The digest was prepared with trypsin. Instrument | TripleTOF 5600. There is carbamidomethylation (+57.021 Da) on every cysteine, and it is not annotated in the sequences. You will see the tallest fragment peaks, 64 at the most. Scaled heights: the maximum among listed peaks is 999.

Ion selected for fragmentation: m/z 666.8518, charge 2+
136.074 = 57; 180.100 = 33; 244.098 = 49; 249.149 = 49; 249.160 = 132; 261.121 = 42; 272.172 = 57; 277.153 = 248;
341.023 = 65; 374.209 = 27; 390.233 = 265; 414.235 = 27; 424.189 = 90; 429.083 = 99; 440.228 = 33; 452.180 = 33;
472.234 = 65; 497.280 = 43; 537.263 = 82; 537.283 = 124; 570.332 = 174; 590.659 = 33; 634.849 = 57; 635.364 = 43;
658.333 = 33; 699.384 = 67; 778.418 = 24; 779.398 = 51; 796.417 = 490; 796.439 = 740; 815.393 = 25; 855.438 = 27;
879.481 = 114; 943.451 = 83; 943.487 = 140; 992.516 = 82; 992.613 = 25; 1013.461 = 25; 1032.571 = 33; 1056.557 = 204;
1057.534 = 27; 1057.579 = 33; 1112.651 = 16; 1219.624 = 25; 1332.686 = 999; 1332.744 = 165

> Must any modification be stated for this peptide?
Yes, it carries oxidation on M4.

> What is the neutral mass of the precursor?
1331.689 Da, obtained as 2 × (m/z − 1.00728).

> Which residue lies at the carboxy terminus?
Arginine [R].

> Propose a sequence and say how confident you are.
IYLM(+15.99)PEGQLPR (prob. 0.99)

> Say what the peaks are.
136.07 = immonium Y, 249.16 = a2, 272.17 = y2, 277.15 = b2, 390.23 = b3, 424.19 = internal YLM(+15.99), 472.23 = y8^2, 537.28 = b4, 570.33 = y5, 634.85 = p-64^2, 658.33 = p-17^2, 699.38 = y6, 778.42 = y7-18, 779.40 = y7-17, 796.44 = y7, 943.45 = y8, 1056.56 = y9, 1219.62 = y10